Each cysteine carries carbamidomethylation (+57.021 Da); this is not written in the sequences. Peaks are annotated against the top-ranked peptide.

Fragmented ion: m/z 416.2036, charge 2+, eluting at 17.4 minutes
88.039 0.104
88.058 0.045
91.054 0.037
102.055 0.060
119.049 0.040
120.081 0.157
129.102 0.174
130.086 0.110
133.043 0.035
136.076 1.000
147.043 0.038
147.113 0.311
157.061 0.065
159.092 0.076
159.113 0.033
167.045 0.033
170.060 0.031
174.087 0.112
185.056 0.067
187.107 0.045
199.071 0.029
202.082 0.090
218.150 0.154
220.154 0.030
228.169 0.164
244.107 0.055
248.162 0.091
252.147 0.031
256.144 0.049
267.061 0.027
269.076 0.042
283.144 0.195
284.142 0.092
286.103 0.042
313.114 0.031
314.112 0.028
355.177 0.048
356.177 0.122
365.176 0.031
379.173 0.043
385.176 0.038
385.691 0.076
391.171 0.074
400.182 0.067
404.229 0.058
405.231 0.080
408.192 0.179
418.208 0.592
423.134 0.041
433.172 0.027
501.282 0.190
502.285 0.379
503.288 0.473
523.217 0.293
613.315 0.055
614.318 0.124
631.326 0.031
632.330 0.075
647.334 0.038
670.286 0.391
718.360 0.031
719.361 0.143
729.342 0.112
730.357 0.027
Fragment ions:
m/z 147.11: y1+
m/z 218.15: y2+
m/z 404.23: y3+
m/z 501.28: y4+
m/z 202.08: b2+
m/z 129.10: y1-H2O+
m/z 130.09: y1-NH3+
m/z 185.06: b2-NH3+
m/z 313.11: b3-H2O+
m/z 174.09: a2+
m/z 102.06: imm(E)
m/z 159.09: imm(W)
Best candidate: NSEPWAK
Match confidence: firm
Molecular formula: C37H54N10O12
Calculated monoisotopic mass: 830.3923 Da
Bonds covered: 5 of 6
Organism: Equus caballus

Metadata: Sampled organism(s): Equus caballus. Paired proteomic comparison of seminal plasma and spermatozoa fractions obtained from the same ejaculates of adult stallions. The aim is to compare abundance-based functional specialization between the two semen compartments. Ejaculates separated into seminal plasma and sperm pellet; proteins digested and analysed by Vanquish nanoLC with Orbitrap Exploris 240 in DDA mode; Sequest HT search against horse UniProt proteome, 1% FDR. Sample details: material: spermatozoa (semen pellet). Digestion was done with trypsin. The technique used to fragment the peptides was HCD.